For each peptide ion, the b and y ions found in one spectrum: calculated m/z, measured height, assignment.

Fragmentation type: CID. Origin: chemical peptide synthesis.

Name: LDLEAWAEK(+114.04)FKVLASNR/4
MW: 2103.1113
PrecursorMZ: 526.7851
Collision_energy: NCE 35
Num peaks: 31
229.118 9 b2+
280.661 2 y5++
330.195 1 y6++
342.202 2 b3+
376.194 6 y3+
394.243 1 y7++
435.914 2 y10+++
447.231 15 y4+
459.593 10 y11+++
467.777 4 y8++
471.245 3 b4+
482.586 2 b11+++
515.608 4 b12+++
542.282 3 b5+
545.298 7 y13+++
553.303 4 b13+++
560.315 12 y5+
576.982 3 b14+++
588.846 15 y9++
626.007 100 y15+++
653.367 8 y10++
659.383 20 y6+
664.350 37 y16+++
688.886 21 y11++
723.375 2 b11++
728.361 4 b6+
772.909 5 b12++
781.926 7 y12++
799.398 2 b7+
817.444 12 y13++
881.965 2 y14++

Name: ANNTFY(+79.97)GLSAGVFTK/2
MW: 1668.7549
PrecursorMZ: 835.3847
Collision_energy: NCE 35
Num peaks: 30
248.160 5 y2+
300.130 3 b3+
395.229 67 y3+
401.178 12 b4+
440.250 15 y9++
494.297 9 y4+
548.246 13 b5+
551.319 54 y5+
561.765 1 y10++
622.356 43 y6+
635.299 4 y11++
685.823 8 y12++
709.388 88 y7+
742.845 28 y13++
791.276 30 b6+
799.866 8 y14++
822.472 8 y8+
848.297 1 b7+
879.493 85 y9+
961.382 24 b8+
1048.414 11 b9+
1119.451 12 b10+
1122.523 100 y10+
1176.472 4 b11+
1269.592 70 y11+
1275.541 28 b12+
1370.639 33 y12+
1422.609 9 b13+
1484.682 2 y13+
1523.657 4 b14+

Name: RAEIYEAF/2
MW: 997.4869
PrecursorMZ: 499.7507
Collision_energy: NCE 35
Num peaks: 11
166.086 36 y1+
237.123 18 y2+
357.188 1 b3+
366.166 6 y3+
381.693 8 b6++
417.211 71 b7++
470.272 10 b4+
529.229 7 y4+
633.336 13 b5+
762.378 43 b6+
833.415 100 b7+

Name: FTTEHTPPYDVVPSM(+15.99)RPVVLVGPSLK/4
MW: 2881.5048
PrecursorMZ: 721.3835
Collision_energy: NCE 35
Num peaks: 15
499.294 13 y14+++
501.303 2 y5+
532.316 4 y15+++
595.262 6 b10++
644.796 24 b11++
694.330 31 b12++
699.911 2 y13++
713.456 6 y7+
748.437 100 y14++
797.971 9 y15++
847.505 3 y16++
878.804 4 y24+++
905.019 5 y17++
1288.584 2 b11+
1387.653 2 b12+

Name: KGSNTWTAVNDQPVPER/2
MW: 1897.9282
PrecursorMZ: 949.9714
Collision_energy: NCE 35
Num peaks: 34
387.199 2 b4+
401.214 22 y3+
488.246 3 b5+
500.283 2 y4+
597.336 30 y5+
613.312 2 y11++
674.326 8 b6+
700.334 2 b13++
706.352 3 y12++
725.394 83 y6+
749.868 2 b14++
756.876 4 y13++
775.373 10 b7+
798.394 2 b15++
813.897 1 y14++
840.421 10 y7+
846.410 9 b8+
857.413 2 y15++
862.916 2 b16++
885.924 24 y16++
954.464 6 y8+
1053.532 24 y9+
1059.522 3 b10+
1124.569 31 y10+
1174.549 100 b11+
1225.617 46 y11+
1302.607 11 b12+
1411.696 23 y12+
1498.729 26 b14+
1512.744 8 y13+
1626.787 3 y14+
1713.819 2 y15+
1724.824 6 b16+
1770.841 5 y16+

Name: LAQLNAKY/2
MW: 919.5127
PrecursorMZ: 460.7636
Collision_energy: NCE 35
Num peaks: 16
182.081 75 y1+
185.128 34 b2+
310.176 16 y2+
313.187 30 b3+
368.703 55 y6++
370.227 35 b7++
381.213 13 y3+
404.222 8 y7++
426.271 16 b4+
495.256 40 y4+
540.314 8 b5+
608.340 61 y5+
611.351 22 b6+
736.399 87 y6+
739.446 100 b7+
807.436 16 y7+

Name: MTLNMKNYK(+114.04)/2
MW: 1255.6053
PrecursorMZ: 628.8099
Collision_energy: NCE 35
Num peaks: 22
233.095 20 b2+
261.156 63 y1+
333.682 1 y4++
346.180 5 b3+
399.202 2 y5++
417.204 7 b7++
424.219 47 y2+
456.224 8 y6++
460.222 23 b4+
498.736 20 b8++
512.766 73 y7++
538.262 37 y3+
563.290 62 y8++
591.263 41 b5+
666.357 76 y4+
719.358 12 b6+
797.397 78 y5+
833.401 24 b7+
911.440 100 y6+
996.464 81 b8+
1024.524 64 y7+
1125.572 10 y8+

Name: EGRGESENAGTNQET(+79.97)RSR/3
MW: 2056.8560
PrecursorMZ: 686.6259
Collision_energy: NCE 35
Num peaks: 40
209.630 61 y3++
262.151 24 y2+
300.137 9 y4++
308.638 6 b6++
343.172 27 b3+
400.194 21 b4+
418.252 36 y3+
430.181 24 b8++
465.699 12 b9++
485.709 36 y7++
494.210 15 b10++
529.237 39 b5+
536.233 24 y8++
564.743 39 y9++
599.266 33 y4+
600.262 30 y10++
601.755 6 b12++
616.269 24 b6+
657.283 100 y11++
665.785 48 b13++
728.309 24 y5+
730.306 6 b14++
745.311 73 b7+
765.321 82 y13++
820.813 3 b15++
829.842 3 y14++
856.367 21 y6+
858.353 18 y15++
859.354 61 b8+
898.863 30 b16++
930.391 27 b9+
936.403 3 y16++
942.379 21 b17++
970.410 18 y7+
987.413 33 b10+
1071.458 9 y8+
1088.460 21 b11+
1128.479 9 y9+
1202.503 24 b12+
1459.604 21 b14+